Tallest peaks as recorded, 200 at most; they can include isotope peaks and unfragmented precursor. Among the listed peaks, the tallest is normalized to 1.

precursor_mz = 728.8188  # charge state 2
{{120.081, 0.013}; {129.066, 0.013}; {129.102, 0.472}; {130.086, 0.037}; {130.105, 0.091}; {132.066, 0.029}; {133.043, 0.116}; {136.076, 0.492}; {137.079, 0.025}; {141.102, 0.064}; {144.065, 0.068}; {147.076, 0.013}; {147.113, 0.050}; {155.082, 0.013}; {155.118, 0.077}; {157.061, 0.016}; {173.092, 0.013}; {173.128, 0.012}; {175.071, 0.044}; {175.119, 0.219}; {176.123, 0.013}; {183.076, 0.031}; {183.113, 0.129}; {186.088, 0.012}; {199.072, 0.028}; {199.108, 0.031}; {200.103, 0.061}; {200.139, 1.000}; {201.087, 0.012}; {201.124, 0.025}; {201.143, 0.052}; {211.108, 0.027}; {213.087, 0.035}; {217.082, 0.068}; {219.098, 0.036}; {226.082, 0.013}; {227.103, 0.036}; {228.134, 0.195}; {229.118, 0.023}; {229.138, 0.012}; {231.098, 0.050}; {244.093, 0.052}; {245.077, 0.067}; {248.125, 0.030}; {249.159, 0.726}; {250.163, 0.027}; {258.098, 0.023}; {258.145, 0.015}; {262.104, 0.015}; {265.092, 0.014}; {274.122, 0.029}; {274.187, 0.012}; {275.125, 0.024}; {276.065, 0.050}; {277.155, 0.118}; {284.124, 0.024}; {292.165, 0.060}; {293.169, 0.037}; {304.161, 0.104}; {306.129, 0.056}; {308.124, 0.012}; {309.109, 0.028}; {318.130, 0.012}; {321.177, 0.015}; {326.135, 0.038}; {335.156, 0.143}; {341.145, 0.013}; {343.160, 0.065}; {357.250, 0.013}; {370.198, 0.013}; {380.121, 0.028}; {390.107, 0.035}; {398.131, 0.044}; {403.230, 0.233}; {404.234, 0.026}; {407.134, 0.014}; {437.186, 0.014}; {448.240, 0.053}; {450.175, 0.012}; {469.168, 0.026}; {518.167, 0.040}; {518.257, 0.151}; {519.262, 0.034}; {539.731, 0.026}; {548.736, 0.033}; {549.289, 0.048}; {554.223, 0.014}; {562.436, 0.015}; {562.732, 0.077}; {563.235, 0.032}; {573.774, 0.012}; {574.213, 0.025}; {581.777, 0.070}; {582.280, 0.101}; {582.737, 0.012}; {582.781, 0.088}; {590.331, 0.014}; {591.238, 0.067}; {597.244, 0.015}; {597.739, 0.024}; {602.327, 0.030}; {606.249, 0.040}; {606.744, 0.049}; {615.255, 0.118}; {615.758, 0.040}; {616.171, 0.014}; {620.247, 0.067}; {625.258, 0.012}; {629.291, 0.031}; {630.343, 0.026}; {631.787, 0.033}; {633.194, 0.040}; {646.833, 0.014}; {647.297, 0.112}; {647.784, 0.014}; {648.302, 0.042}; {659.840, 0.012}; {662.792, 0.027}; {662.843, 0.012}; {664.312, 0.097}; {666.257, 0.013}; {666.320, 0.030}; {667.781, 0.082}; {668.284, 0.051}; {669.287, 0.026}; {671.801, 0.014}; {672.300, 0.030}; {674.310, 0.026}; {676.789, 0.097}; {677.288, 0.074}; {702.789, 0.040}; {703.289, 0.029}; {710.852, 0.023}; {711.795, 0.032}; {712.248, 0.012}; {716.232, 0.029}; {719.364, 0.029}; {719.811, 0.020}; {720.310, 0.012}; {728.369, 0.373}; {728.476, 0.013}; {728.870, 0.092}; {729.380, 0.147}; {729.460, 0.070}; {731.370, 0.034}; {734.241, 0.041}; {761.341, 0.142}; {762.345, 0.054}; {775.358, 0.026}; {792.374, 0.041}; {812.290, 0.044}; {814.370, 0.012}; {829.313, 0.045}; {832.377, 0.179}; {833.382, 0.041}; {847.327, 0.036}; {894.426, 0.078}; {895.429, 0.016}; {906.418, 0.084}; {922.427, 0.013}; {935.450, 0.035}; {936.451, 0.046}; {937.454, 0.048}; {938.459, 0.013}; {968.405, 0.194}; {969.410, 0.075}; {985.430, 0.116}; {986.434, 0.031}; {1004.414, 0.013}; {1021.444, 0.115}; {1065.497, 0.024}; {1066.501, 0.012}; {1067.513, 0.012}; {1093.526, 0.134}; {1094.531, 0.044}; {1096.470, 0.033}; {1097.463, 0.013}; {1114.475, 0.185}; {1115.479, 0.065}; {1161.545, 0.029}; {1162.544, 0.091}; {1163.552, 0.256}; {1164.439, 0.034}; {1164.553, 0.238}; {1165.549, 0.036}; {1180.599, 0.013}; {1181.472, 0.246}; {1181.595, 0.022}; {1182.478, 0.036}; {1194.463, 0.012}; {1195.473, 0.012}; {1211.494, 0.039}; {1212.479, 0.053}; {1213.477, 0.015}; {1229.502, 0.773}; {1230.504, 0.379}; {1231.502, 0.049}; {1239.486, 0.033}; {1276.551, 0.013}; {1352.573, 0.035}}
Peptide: NIDEH[+15.9949]ANEDVER, 90%
Mods: oxidation on H5; Matched intensity: 40%; Backbone bonds with an ion: 11 of 11; Protein: Ras-related protein Rab-10 (RAB10, P61026); Protein's organism: Homo sapiens; Precursor neutral mass: 1455.623 Da; Residues the ladder does not order: none
Fragment ions: 175.119 y1; 304.161 y2; 403.230 y3; 518.257 y4; 647.297 y5; 761.341 y6; 832.377 y7; 985.430 y8; 1114.475 y9; 1229.502 y10; 615.255 y10++; 671.801 y11++; 228.134 b2; 343.160 b3; 625.258 b5; 629.291 y5-H2O; 814.370 y7-H2O; 968.405 y8-NH3; 1096.470 y9-H2O; 548.736 y9-H2O++; 1211.494 y10-H2O; 1212.479 y10-NH3; 606.249 y10-H2O++; 606.744 y10-NH3++; 662.792 y11-H2O++; 211.108 b2-NH3; 326.135 b3-NH3; 200.139 a2; 719.811 parent-H2O++; 186.088 int. AN; 201.124 int. ID-CO; 217.082 int. DE-CO; 226.082 int. NE-H2O; 229.118 int. ID; 244.093 int. NE; 245.077 int. DE; 380.121 int. DEH[+15.9949]-H2O; 398.131 int. DEH[+15.9949]; 469.168 int. DEH[+15.9949]A; 176.123 y1 isotope; 201.143 a2 isotope; 229.138 b2 isotope; 404.234 y3 isotope; 519.262 y4 isotope; 615.758 y10++ isotope; 648.302 y5 isotope; 720.310 parent-H2O++ isotope; 762.345 y6 isotope; 833.382 y7 isotope; 969.410 y8-NH3 isotope; 986.434 y8 isotope; 1115.479 y9 isotope; 1213.477 y10-NH3 isotope; 1230.504 y10 isotope; 1231.502 y10 2nd isotope

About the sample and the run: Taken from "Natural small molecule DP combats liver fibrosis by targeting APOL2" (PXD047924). Sample species: Homo sapiens. Proteolysis was carried out with trypsin. The peptide ions were fragmented by HCD; the mass spectrometer was Q Exactive.